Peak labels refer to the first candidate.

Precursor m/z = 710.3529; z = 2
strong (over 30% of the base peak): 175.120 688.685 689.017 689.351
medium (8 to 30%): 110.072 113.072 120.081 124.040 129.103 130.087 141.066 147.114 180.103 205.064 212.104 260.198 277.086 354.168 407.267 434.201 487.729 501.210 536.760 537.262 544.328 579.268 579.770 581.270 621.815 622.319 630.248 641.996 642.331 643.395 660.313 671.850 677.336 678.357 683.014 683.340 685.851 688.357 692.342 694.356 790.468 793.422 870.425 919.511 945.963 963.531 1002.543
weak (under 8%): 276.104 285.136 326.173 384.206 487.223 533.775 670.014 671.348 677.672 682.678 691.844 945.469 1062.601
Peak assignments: 110.072 = immonium H, 120.081 = immonium F, 129.103 = y1-18, 130.087 = y1-17, 147.114 = y1, 260.198 = y2, 326.173 = a3, 354.168 = b3, 384.206 = internal-FVH, 407.267 = y3, 533.775 = y8^2, 544.328 = y4, 630.248 = b5, 643.395 = y5, 678.357 = precursor-64^2, 790.468 = y6, 919.511 = y7, 1002.543 = y8-64
Possible peptides:
#1 (-17.03)-QEIM(+15.99)EFVHFLK (0.99)
Molecular formula: C67H98N14O18S
Calculated mass: 1418.6904 Da
Matched intensity: 23%
Protein match: Mitochondrial inner membrane m-AAA protease component YTA10 (AFG3, P39925)
Protein positions: 298-308
Order not fixed by the main ion series: Q1-I3

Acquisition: Sample source (organism): Saccharomyces cerevisiae. The proteins had been digested by trypsin. Peptides were fragmented with HCD.